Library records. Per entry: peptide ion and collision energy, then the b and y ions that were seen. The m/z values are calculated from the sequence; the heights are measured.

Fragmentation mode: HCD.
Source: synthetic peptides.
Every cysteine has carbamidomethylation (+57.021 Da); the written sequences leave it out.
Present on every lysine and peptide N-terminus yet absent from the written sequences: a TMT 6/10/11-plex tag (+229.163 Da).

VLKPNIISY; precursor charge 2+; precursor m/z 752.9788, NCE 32
182.0812|2(y1) 269.1132|6(y2) 329.2386|19(b1) 442.3227|9(b2) 448.8203|1(b4++)
505.8418|68(b5++) 562.3838|100(b6++) 618.9258|75(b7++) 662.4418|27(b8++) 706.3770|3(y6)
799.5806|7(b3) 1010.6763|2(b5) 1063.6349|3(y7) 1123.7604|2(b6) 1176.7190|6(y8)

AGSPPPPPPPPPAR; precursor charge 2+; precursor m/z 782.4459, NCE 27
175.1190|8(y1) 301.2073|13(b1) 343.2088|1(y3) 358.2288|10(b2) 366.2136|4(y7++)
414.7400|6(y8++) 440.2616|2(y4) 445.2608|100(b3) 463.2664|21(y9++) 511.7927|14(y10++)
537.3143|4(y5) 542.3136|5(b4) 560.3191|66(y11++) 634.3671|5(y6) 639.3663|4(b5)
731.4199|7(y7) 736.4191|1(b6) 828.4727|9(y8) 833.4719|2(b7) 925.5254|16(y9)
930.5247|3(b8) 1022.5782|20(y10) 1027.5774|2(b9) 1119.6310|53(y11) 1206.6630|4(y12)
1263.6844|5(y13) 1389.7728|1(b13)

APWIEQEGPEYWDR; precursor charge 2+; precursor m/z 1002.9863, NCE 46
175.1190|100(y1) 290.1459|11(y2) 301.2073|93(b1) 398.2601|17(b2) 476.2252|10(y3)
584.3394|26(b3) 639.2885|25(y4) 697.4235|14(b4) 826.4661|10(b5) 865.3839|7(y6)
922.4053|20(y7) 954.5247|2(b6) 1051.4480|3(y8) 1179.5065|2(y9) 1308.5491|2(y10)

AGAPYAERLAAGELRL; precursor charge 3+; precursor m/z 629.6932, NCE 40
132.1019|5(y1) 288.2030|70(y2) 301.2073|15(b1) 358.2288|20(b2) 401.2871|61(y3)
429.2659|100(b3) 499.8089|8(y9++) 523.2850|17(b8++) 526.3187|6(b4) 564.3302|2(y10++)
579.8271|3(b9++) 587.3511|10(y5) 599.8488|2(y11++) 615.3456|9(b10++) 650.8642|7(b11++)
658.3882|17(y6) 679.3749|21(b12++) 689.3820|36(b5) 729.4254|38(y7) 729.9068|45(y13++)
743.8962|59(b13++) 760.4191|19(b6) 793.9361|5(y15++) 800.4382|10(b14++) 842.5094|16(y8)
889.4617|10(b7)

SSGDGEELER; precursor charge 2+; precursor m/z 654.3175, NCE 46
175.1190|100(y1) 304.1616|10(y2) 317.2022|21(b1) 404.2343|8(b2) 417.2456|24(y3)
461.2557|11(b3) 546.2882|19(y4) 576.2827|48(b4) 633.3041|28(b5) 732.3522|60(y6)
762.3467|53(b6) 847.3792|3(y7) 891.3893|30(b7) 904.4007|3(y8) 991.4327|4(y9)

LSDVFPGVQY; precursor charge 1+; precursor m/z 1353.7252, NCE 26
343.2543|3(b1) 430.2863|2(b2) 545.3132|21(b3) 563.2824|19(y5) 644.3817|28(b4)
710.3508|10(y6) 791.4501|100(b5) 888.5028|4(b6) 945.5243|9(b7) 1044.5928|36(b8)
1172.6512|22(b9)

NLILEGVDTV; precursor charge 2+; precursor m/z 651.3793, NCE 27
118.0863|4(y1) 219.1339|56(y2) 334.1609|21(y3) 457.2972|9(b2) 490.2508|4(y5)
570.3813|62(b3) 683.4653|76(b4) 732.3774|8(y7) 812.5079|71(b5) 869.5294|100(b6)
968.5978|88(b7) 1083.6248|56(b8) 1184.6724|4(b9)

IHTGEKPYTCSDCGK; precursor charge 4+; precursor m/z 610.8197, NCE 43
240.6602|13(b2++) 291.1841|9(b3++) 297.1676|5(y3++) 319.6948|10(b4++) 343.2543|50(b1)
375.5658|19(b6+++) 376.2757|42(y1) 384.2161|11(b5++) 407.9167|6(b7+++) 433.2972|100(y2)
480.3132|35(b2) 562.8450|43(b6++) 581.3608|5(b3) 593.3278|50(y3) 611.3714|3(b7++)
638.3823|3(b4) 692.9031|3(b8++) 708.3548|17(y4) 743.4269|2(b9++) 767.4249|12(b5)
795.3868|11(y5) 955.4175|3(y6) 1056.4651|3(y7)

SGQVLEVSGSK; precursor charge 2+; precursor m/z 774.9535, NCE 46
317.2022|23(b1) 374.2237|31(b2) 376.2757|14(y1) 463.3078|8(y2) 502.2823|100(b3)
520.3292|12(y3) 601.3507|41(b4) 607.3613|16(y4) 706.4297|7(y5) 714.4348|22(b5)
835.4723|4(y6) 843.4774|20(b6) 942.5458|2(b7) 948.5563|2(y7)

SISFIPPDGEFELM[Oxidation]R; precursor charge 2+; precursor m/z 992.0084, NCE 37
175.1190|14(y1) 317.2022|35(b1) 430.2863|26(b2) 435.2384|2(y3) 517.3184|55(b3)
603.7766|2(y10++) 664.3867|100(b4) 711.3494|2(y5) 777.4708|72(b5) 874.5236|2(b6)
897.4135|5(y7) 1012.4404|1(y8) 1086.6033|5(b8) 1109.4932|2(y9) 1206.5459|7(y10)
1272.6674|2(b10) 1548.7783|1(b12)

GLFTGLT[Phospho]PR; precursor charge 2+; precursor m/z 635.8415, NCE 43
175.1190|52(y1) 272.1717|100(y2) 287.1917|17(b1) 400.2757|36(b2) 547.3442|20(b3)
648.3918|14(b4) 705.4133|31(b5) 818.4974|8(b6)

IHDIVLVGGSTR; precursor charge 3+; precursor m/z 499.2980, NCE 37
175.1190|10(y1) 240.6602|22(b2++) 276.1666|2(y2) 298.1737|100(b3++) 343.2543|10(b1)
354.7157|52(b4++) 404.2499|13(b5++) 420.2201|8(y4) 477.2416|62(y5) 480.3132|12(b2)
576.3100|51(y6) 577.3198|12(y11++) 595.3401|70(b3) 689.3940|41(y7) 708.4242|26(b4)
788.4625|16(y8) 807.4926|17(b5) 901.5466|2(y9) 920.5767|3(b6)

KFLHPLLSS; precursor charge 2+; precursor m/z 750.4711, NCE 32
193.0819|2(y2) 306.1660|3(y3) 492.8234|100(b4++) 516.3028|18(y5) 541.3498|28(b5++)
587.4281|9(b1) 597.8918|67(b6++) 653.3617|3(y6) 654.4338|30(b7++) 697.9498|8(b8++)
734.4965|9(b2) 847.5806|18(b3) 984.6395|26(b4)

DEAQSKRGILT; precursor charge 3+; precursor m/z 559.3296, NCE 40
120.0655|24(y1) 233.1496|28(y2) 345.1971|100(b1) 458.8107|6(y6++) 474.2397|85(b2)
502.3267|8(y7++) 545.2769|53(b3) 601.8746|27(y9++) 637.3669|3(b7++) 666.3959|44(y10++)
673.3354|23(b4) 722.4196|8(b9++) 1003.6461|2(y7)